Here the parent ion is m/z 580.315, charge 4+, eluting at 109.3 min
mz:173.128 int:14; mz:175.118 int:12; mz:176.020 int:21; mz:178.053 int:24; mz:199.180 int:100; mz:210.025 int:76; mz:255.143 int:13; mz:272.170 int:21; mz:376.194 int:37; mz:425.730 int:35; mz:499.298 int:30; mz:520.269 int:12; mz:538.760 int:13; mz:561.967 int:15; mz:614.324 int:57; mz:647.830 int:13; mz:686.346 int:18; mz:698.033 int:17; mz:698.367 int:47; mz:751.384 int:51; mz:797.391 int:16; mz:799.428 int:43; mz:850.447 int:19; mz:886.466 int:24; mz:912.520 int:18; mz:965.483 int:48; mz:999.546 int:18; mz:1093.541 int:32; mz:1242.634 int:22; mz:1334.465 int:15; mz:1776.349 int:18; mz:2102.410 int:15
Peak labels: y1 +R (175.118) | y2 +P (272.170) | y4 +NL (499.298) | y5 +D (614.324) | y6 +H (751.384) | y6++ (376.194) | y7 +V (850.447) | y7++ (425.730) | y8 +D (965.483) | y9 +Q (1093.541) | y18+++ (698.033) | b7 (799.428) | b8 +L (912.520) | y2-NH3 (255.143) | y9-NH3++ (538.760) | a2 (199.180)
Possible sequences:
  LIEERTGLLSIQDVHDNLPR (tentative)
  LIEERTGLISIQDVHDNLPR (tentative)
Neutral mass: 2317.231 Da

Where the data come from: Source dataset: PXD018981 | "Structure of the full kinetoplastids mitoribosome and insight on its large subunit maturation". Species listed for the study: Leishmania tarentolae and Trypanosoma cruzi cruzi. The peptides come from proteins digested with trypsin. Acquisition was done on Q Exactive.